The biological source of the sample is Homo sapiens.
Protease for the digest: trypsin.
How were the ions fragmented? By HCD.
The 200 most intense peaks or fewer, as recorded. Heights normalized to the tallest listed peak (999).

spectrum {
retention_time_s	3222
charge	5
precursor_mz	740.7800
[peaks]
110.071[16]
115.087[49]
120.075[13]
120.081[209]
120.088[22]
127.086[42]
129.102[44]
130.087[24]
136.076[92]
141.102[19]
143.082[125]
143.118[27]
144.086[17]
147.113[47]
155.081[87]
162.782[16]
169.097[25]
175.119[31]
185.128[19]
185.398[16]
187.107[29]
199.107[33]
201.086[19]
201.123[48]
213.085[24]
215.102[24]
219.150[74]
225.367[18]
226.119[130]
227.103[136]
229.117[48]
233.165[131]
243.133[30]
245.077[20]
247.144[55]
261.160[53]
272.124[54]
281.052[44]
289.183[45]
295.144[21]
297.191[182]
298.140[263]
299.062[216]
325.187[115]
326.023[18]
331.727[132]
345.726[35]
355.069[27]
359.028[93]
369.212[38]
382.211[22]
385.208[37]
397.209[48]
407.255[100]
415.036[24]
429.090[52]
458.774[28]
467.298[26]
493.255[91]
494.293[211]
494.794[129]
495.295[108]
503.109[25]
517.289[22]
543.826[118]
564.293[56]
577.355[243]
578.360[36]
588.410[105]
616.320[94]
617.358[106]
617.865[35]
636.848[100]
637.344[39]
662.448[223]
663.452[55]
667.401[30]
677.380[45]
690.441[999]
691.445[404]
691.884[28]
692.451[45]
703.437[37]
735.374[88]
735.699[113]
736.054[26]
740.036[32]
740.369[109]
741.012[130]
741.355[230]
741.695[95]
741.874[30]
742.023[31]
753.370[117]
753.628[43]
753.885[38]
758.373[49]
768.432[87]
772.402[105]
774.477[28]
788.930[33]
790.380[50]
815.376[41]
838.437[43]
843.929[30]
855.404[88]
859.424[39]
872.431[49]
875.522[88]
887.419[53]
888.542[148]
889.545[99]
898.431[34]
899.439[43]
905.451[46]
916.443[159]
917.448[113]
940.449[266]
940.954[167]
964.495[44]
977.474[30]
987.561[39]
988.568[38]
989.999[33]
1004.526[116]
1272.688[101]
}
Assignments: 147.11 y1 +K, 588.41 y5, 703.44 y6 +D, 774.48 y7 +A, 875.52 y8 +T, 1272.69 y12, 636.85 y12^2+, 838.44 y15^2+ +M[Oxidation]KQ, 407.26 b3 +RLH, 577.36 b5 +LG, 289.18 b5^2+, 690.44 b6 +I, 345.73 b6^2+, 458.77 b8^2+ +PE, 987.56 b9 +A, 494.29 b9^2+, 543.83 b10^2+ +V, 617.36 b11^2+ +F, 788.93 b14^2+ +VED, 129.10 y1-H2O, 130.09 y1-NH3, 127.09 b2-NH3^2+, 1004.53 b18-NH3^2+, 662.45 a6, 298.14 int. PEA, 397.21 int. GIPE, 110.07 Imm-H, 120.08 Imm-F, 494.79 b9^2+ 13C, 495.30 b9^2+ 13C2, 578.36 b5 13C, 637.34 y12^2+ 13C, 663.45 a6 13C, 691.45 b6 13C, 692.45 b6 13C2, 988.57 b9 13C
Peptide candidates:
#1 RLHLGIPEAVFVEDVDSFM[Oxidation]KQPGNETADTVLKK, probability 90%
Mods: oxidation on M19; Theoretical neutral mass: 3698.8978 Da; Precursor error: -9.2 ppm; Share of listed intensity explained: 43%; Cleavages seen: 15 of 32; Source protein: Prefoldin subunit 3 (VBP1, P61758); Organism: Homo sapiens; Measured neutral mass: 3698.864 Da; Order taken from the database: R1-H3, L4-G5, P7-E8, V12-D14, V15-F18, M19-Q21, P22-E25, T29-K32